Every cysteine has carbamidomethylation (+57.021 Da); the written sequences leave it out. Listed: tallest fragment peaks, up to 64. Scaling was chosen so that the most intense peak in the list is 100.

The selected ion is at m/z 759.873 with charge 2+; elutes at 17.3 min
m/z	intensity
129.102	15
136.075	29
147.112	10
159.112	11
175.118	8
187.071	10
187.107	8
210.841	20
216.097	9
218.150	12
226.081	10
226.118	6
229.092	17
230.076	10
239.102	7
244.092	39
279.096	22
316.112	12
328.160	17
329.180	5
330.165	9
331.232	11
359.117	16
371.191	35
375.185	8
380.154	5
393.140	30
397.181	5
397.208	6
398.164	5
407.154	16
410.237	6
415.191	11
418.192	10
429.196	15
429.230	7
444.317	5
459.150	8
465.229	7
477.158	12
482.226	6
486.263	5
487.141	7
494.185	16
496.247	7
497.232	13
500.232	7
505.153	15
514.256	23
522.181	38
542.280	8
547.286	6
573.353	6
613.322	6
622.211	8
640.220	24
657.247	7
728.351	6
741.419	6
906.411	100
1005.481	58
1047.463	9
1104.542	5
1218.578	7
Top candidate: SVNNVVPSQEGSSSK
Match probability: 0.99
Mods: none
Formula: C61H103N19O26
Monoisotopic mass: 1517.7322 Da
Explained intensity: 36%
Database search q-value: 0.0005
Protein: Heat shock 70 kDa protein 4-like isoform X1 (LOC116299018, A0A6P8I4K5)
Protein positions: 461-475
Measured neutral mass: 1517.731 Da
Termini: one end was not made by the enzyme
Residues the ladder does not order: S1-V2, P7-E10, G11-S14
Assigned peaks:
129.102	15	y1-H2O+
136.075	29	unassigned
147.112	10	y1+
159.112	11	a2+
175.118	8	unassigned
187.071	10	unassigned
187.107	8	b2+
210.841	20	unassigned
216.097	9	unassigned
218.150	12	unassigned
226.081	10	unassigned
226.118	6	unassigned
229.092	17	unassigned
230.076	10	unassigned
239.102	7	unassigned
244.092	39	unassigned
279.096	22	unassigned
316.112	12	unassigned
328.160	17	internal VNN
329.180	5	unassigned
330.165	9	unassigned
331.232	11	unassigned
359.117	16	unassigned
371.191	35	unassigned
375.185	8	unassigned
380.154	5	unassigned
393.140	30	unassigned
397.181	5	b4-H2O+
397.208	6	unassigned
398.164	5	b4-NH3+
407.154	16	unassigned
410.237	6	internal NVVP
415.191	11	b4+
418.192	10	unassigned
429.196	15	unassigned
429.230	7	unassigned
444.317	5	unassigned
459.150	8	unassigned
465.229	7	y5+
477.158	12	unassigned
482.226	6	unassigned
486.263	5	a5+
487.141	7	unassigned
494.185	16	unassigned
496.247	7	b5-H2O+
497.232	13	b5-NH3+
500.232	7	unassigned
505.153	15	unassigned
514.256	23	b5+
522.181	38	unassigned
542.280	8	unassigned
547.286	6	unassigned
573.353	6	unassigned
613.322	6	b6+
622.211	8	unassigned
640.220	24	unassigned
657.247	7	unassigned
728.351	6	unassigned
741.419	6	unassigned
906.411	100	y9+
1005.481	58	y10+
1047.463	9	unassigned
1104.542	5	y11+
1218.578	7	y12+

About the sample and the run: Sample origin: Actinia fragacea. Sample conditions: extract: SDT buffer protein extract, trypsin digest. The proteins were cleaved with trypsin. Acquired on Q Exactive HF.